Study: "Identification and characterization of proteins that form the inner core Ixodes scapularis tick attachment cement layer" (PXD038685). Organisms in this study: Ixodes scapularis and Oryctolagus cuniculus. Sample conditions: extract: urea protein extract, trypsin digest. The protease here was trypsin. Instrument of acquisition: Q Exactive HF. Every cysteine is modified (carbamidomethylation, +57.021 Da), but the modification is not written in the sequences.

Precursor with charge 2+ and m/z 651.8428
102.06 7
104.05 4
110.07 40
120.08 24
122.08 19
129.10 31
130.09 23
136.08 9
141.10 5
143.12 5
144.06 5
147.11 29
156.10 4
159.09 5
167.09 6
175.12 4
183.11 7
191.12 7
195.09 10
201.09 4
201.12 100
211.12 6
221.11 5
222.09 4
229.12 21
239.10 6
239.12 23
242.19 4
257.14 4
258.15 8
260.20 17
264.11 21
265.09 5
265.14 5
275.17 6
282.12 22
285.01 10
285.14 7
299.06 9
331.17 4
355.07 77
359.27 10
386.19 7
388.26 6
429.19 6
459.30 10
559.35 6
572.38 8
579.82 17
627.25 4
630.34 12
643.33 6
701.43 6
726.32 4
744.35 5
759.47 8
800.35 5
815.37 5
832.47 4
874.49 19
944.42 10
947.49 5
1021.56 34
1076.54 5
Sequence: (+43.01)-THFDTVAEVLK (prob. 90%)
Formula: C58H91N15O19
Theoretical neutral mass: 1301.6616 Da
Error: +7.3 ppm
Cleavages seen: 9 of 10
Protein's organism: Ixodes scapularis
Precursor neutral mass: 1301.671 Da
Fragment matches: 102.06: imm. E | 110.07: imm. H | 120.08: imm. F | 129.10: y1-H2O | 130.09: y1-NH3 | 147.11: y1 | 242.19: y2-H2O | 260.20: y2 | 264.11: b2-H2O | 282.12: b2 | 359.27: y3 | 429.19: b3 | 559.35: y5 | 579.82: y10(2+) | 627.25: b5-H2O | 643.33: precursor-NH3(2+) | 726.32: b6-H2O | 759.47: y7 | 815.37: b7 | 874.49: y8 | 944.42: b8 | 1021.56: y9